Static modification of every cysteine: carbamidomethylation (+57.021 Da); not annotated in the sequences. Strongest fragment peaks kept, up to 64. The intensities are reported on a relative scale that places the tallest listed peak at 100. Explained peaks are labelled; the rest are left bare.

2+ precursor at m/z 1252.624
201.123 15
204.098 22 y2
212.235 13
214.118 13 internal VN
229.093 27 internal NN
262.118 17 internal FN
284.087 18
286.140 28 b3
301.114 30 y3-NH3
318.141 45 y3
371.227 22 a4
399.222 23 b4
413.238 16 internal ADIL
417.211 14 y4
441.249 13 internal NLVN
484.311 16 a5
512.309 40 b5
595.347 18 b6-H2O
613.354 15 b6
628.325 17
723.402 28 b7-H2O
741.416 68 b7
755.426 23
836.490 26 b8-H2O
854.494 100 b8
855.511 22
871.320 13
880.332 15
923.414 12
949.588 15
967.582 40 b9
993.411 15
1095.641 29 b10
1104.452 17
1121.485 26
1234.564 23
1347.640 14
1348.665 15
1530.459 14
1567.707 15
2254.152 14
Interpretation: VADILTQLLQTDDSAEFNLVNNA
ID confidence: confident, 99%
Mods: none
Monoisotopic mass: 2503.2442 Da
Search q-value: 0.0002
Observed mass: 2503.233 Da

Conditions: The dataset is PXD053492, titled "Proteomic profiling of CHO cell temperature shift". The sample originates from Cricetulus griseus. Sample conditions: strain: CHO-K1 (monoclonal antibody producing); material: cells; medium: SFM-II; treatment: temperature shift to 31 °C. Cleavage enzyme: trypsin. Spectra were recorded on Orbitrap Eclipse using HCD fragmentation.